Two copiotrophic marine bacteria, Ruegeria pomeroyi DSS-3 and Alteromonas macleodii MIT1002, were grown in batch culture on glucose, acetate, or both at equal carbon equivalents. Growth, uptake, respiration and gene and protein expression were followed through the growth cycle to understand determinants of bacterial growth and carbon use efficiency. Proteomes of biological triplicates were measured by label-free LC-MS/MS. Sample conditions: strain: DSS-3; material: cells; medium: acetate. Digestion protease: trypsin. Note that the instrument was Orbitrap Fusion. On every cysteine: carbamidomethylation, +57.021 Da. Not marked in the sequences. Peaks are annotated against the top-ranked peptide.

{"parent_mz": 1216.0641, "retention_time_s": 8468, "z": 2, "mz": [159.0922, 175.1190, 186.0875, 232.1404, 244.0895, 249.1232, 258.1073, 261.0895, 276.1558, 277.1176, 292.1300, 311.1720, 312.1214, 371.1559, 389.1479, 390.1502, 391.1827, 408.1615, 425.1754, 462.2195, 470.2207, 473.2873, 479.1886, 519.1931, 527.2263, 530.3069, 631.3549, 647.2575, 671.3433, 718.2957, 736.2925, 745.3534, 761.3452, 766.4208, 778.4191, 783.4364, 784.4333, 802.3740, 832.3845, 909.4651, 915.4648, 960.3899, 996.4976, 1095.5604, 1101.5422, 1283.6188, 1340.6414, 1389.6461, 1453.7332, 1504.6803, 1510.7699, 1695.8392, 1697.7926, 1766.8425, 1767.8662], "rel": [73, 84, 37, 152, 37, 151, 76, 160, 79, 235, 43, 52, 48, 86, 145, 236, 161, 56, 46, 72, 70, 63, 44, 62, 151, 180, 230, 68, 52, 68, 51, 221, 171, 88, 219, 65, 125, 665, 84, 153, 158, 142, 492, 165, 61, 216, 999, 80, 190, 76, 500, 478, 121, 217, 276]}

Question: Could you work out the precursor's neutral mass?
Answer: Applying (m/z − 1.00728) × 2 yields 2430.114 Da.

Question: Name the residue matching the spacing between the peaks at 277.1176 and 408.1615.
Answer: Difference 131.0439, in line with methionine (M) (residue mass 131.0405).

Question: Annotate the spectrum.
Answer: 175.1190 [y1+], 186.0875 [internal GQ], 232.1404 [y2+], 249.1232 [a2+], 258.1073 [internal EQ], 261.0895 [internal ME], 277.1176 [b2+], 389.1479 [internal MEQ], 390.1502 [b3-H2O+], 408.1615 [b3+], 473.2873 [y5+], 519.1931 [b4-H2O+], 530.3069 [y6+], 631.3549 [y7+], 647.2575 [b5-H2O+], 718.2957 [b6-H2O+], 736.2925 [b6+], 778.4191 [y8+], 909.4651 [y9+], 960.3899 [b9-H2O+], 996.4976 [y10+], 1095.5604 [y11+], 1283.6188 [y13+], 1340.6414 [y14+], 1453.7332 [y15+], 1504.6803 [b15-H2O+], 1510.7699 [y16+], 1695.8392 [y18+], 1766.8425 [y19+]

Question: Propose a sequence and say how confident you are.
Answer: EFMEQAGQGIGGMVSMFTGGALGR
Match probability: 0.99
Probable second peptide in the scan: LGASVQNIPGSEVYQALSSGAIDGTEWIGPWADEK, 3+, precursor 1215.93. Ions: 276.1558 [y2+], 391.1827 [y3+], 462.2195 [y4+], 745.3534 [y6+], 783.4364 [b8+], 802.3740 [y7+], 915.4648 [y8+], 1101.5422 [y9+]